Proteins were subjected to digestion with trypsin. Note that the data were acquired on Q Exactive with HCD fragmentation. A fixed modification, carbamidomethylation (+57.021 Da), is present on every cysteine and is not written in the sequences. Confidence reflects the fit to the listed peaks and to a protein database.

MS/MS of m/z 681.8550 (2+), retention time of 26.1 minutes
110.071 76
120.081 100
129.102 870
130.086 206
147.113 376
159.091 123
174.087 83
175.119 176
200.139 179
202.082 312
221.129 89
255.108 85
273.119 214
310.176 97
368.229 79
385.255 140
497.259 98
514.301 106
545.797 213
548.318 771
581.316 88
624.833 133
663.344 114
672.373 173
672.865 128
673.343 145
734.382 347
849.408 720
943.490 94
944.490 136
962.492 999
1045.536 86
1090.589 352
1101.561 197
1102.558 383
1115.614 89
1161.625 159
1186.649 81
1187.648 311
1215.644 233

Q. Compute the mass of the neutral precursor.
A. The calculation (m/z − 1.00728) × 2 returns 1361.695 Da.

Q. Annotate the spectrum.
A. y1 = 175.12, y3 = 385.26, y4 = 548.32, y5 = 663.34, y6 = 734.38, y7 = 849.41, y8 = 962.49, y9 = 1090.59, y9(2+) = 545.80, y10 = 1161.63, y10(2+) = 581.32, y11(2+) = 624.83, b2 = 202.08, b3 = 273.12, b5 = 514.30, y3-NH3 = 368.23, y8-H2O = 944.49, b3-H2O = 255.11, a2 = 174.09, prec-NH3(2+) = 673.34, int. AK = 200.14

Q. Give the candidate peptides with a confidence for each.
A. {"NSAKLDADYPLR": 0.99}

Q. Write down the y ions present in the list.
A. y1, y3, y4, y5, y6, y7, y8, y9, y10 and y11.

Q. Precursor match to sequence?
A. From the calculated m/z, 681.8542, an error of +1.1 ppm follows.